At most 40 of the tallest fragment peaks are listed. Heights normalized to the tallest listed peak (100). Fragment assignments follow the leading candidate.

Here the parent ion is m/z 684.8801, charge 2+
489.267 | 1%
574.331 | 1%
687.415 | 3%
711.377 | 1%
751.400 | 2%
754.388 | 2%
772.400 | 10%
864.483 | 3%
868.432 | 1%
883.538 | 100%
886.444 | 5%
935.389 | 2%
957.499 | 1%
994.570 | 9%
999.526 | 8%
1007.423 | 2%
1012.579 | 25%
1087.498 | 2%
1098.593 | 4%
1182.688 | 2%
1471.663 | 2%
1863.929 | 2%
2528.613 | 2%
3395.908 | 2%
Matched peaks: y5 574.331, y6 +I 687.415, y8 +PV 883.538, y9 +E 1012.579, y11 +GL 1182.688, y9-H2O 994.570
Leading candidate: DAGLEPVIQITGR 0.90
Chemical formula: C59H101N17O20
Calculated mass: 1367.7409 Da
Precursor error: +3.5 ppm
Intensity explained: 73%
Organism: Clostridioides difficile
Neutral mass: 1367.746 Da

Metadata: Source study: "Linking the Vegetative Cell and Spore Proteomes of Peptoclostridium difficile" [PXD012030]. Biological source: Clostridioides difficile 630. Proteins were subjected to digestion with trypsin.